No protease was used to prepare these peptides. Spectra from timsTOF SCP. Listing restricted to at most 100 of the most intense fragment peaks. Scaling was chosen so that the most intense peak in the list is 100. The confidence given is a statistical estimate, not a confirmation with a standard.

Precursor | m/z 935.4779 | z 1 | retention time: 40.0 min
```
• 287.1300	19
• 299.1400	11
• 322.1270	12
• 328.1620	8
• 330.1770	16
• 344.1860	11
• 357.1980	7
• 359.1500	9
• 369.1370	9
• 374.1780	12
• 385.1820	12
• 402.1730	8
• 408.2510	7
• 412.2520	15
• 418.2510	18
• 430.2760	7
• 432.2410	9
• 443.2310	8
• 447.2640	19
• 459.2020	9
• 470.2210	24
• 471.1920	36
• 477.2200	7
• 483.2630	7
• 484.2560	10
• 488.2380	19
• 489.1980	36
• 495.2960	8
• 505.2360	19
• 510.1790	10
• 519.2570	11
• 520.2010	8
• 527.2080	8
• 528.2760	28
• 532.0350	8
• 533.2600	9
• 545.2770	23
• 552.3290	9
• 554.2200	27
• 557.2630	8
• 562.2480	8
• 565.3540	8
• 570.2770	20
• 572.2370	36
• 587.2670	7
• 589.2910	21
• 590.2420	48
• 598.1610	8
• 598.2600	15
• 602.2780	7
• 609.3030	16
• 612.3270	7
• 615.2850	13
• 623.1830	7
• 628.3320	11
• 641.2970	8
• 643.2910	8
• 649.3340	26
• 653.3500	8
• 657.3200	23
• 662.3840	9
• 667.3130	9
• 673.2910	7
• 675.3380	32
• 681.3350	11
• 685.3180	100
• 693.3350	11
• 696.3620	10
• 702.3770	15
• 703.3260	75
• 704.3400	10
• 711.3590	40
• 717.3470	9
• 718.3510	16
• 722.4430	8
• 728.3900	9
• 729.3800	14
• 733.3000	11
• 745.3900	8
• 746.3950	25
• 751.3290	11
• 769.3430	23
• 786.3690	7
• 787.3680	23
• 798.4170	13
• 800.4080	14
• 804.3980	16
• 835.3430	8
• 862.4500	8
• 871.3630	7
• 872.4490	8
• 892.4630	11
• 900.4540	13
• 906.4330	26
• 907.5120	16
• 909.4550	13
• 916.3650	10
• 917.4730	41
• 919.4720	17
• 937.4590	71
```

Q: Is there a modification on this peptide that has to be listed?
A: No.

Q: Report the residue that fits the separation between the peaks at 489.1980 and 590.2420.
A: The residue mass of threonine (T) is 101.0477, which matches the gap of 101.0440.

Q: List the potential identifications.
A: SQASDTLTI - 99%

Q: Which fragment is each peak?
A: 685.3180 b7-H2O; 703.3260 b7; 590.2420 b6; 917.4730 prec-H2O; 471.1920 b5-H2O; 572.2370 b6-H2O; 489.1980 b5; 675.3380 a7; 649.3340 y6; 787.3680 b8-NH3; 447.2640 y4; 287.1300 b3; 804.3980 b8; 702.3770 y7-H2O; 374.1780 b4; 704.3400 b7 isotope; 562.2480 a6; 786.3690 b8-H2O

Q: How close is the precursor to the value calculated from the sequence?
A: The expected m/z is 935.4680, making the error +10.6 ppm.

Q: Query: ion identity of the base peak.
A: m/z 685.3180 is due to b7-H2O, that is, the first 7 residues (SQASDTL), charge 1+ after loss of water.

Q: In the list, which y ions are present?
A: y4 and y6.